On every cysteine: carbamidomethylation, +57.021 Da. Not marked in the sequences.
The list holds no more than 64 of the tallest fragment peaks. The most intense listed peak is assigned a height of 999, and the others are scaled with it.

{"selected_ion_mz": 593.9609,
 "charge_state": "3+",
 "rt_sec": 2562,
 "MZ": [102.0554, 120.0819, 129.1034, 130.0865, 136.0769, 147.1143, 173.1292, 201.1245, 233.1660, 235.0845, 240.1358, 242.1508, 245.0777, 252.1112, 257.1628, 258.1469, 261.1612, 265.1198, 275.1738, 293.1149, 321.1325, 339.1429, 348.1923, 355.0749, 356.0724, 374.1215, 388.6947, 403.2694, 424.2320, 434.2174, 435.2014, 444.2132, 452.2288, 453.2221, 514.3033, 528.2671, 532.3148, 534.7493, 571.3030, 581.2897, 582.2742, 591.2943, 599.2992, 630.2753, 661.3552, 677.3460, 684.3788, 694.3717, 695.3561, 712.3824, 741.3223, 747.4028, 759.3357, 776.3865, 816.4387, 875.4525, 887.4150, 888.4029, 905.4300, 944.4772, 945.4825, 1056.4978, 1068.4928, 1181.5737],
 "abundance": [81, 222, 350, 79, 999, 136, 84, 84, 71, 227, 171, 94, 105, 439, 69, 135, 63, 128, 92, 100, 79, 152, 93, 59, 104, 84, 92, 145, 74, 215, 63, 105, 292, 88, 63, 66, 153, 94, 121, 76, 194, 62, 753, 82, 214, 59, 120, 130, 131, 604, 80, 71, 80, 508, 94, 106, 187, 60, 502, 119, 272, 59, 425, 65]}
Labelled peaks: 147.1143 (y1+ +K) | 275.1738 (y2+ +Q) | 403.2694 (y3+ +K) | 532.3148 (y4+ +E) | 661.3552 (y5+ +E) | 776.3865 (y6+ +D) | 388.6947 (y6++) | 905.4300 (y7+ +E) | 453.2221 (y7++) | 1068.4928 (y8+ +Y) | 534.7493 (y8++) | 1181.5737 (y9+ +L) | 591.2943 (y9++) | 252.1112 (b2+ +NH) | 339.1429 (b3+ +S) | 452.2288 (b4+ +I) | 599.2992 (b5+ +F) | 712.3824 (b6+ +L) | 875.4525 (b7+ +Y) | 129.1034 (y1-H2O+) | 130.0865 (y1-NH3+) | 257.1628 (y2-H2O+) | 258.1469 (y2-NH3+) | 514.3033 (y4-H2O+) | 887.4150 (y7-H2O+) | 888.4029 (y7-NH3+) | 444.2132 (y7-H2O++) | 235.0845 (b2-NH3+) | 321.1325 (b3-H2O+) | 434.2174 (b4-H2O+) | 435.2014 (b4-NH3+) | 581.2897 (b5-H2O+) | 582.2742 (b5-NH3+) | 694.3717 (b6-H2O+) | 695.3561 (b6-NH3+) | 424.2320 (a4+) | 571.3030 (a5+) | 173.1292 (internal SI-CO) | 201.1245 (internal SI) | 233.1660 (internal IF-CO) | 245.0777 (internal ED) | 261.1612 (internal IF) | 265.1198 (internal YE-CO) | 293.1149 (internal YE) | 348.1923 (internal SIF) | 374.1215 (internal EDE) | 102.0554 (imm. E) | 120.0819 (imm. F) | 136.0769 (imm. Y)
Potential peptides:
* NHSIFLYEDEEKQK	99%
Molecular formula: C79H118N20O27 | Mass error: +7.5 ppm | Explained intensity: 86% | Cleavages seen: 12 of 13 | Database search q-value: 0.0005 | Measured neutral mass: 1778.861 Da | Residues whose order the peaks leave open: N1-H2

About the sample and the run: Proteins were cut into peptides with trypsin. Tandem mass spectra were obtained on Orbitrap Fusion Lumos by means of HCD fragmentation.